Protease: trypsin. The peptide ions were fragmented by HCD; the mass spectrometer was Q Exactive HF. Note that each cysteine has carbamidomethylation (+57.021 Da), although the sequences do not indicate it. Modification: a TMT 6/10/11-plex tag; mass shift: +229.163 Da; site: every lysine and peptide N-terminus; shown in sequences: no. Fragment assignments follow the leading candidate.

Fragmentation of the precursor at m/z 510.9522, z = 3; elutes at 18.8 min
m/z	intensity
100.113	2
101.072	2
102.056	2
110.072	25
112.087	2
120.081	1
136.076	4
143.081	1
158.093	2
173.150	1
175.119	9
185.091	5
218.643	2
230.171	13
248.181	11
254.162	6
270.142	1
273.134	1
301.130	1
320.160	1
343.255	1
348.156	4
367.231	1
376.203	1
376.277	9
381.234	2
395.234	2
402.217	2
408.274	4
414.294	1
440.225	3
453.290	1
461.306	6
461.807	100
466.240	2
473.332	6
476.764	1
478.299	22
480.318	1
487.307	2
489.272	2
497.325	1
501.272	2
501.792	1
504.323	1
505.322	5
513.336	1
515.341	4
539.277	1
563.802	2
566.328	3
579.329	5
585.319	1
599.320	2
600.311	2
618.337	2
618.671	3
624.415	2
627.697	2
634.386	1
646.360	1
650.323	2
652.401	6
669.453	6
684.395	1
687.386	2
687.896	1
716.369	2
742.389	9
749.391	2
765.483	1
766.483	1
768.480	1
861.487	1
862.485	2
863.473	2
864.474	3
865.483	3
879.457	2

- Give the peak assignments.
  y1 +R 175.119
y3 +YQ 466.240
y4 +L 579.329
y5 +Y 742.389
y6 +H 879.457
y6(2+) 440.225
b1 +L 343.255
b2 +A 414.294
b3 +T 515.341
b4 +H 652.401
b5(2+) +H 395.234
b6(2+) +Y 476.764
y1-17 158.093
b3-18 497.325
b4-18 634.386
imm. Q 101.072
imm. H 110.072
imm. R-17 112.087
imm. Y 136.076
tag ion 230.171

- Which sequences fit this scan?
  LATHHYLYQR
Match confidence: 99%

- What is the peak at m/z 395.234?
  You are looking at b5(2+) at m/z 395.234, which corresponds to the first 5 residues (LATHH), charge 2+.

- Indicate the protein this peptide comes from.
  Metal transporter (Cnnm3, D4ACK7), residues 546 to 555.

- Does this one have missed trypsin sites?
  Missed cleavages: none.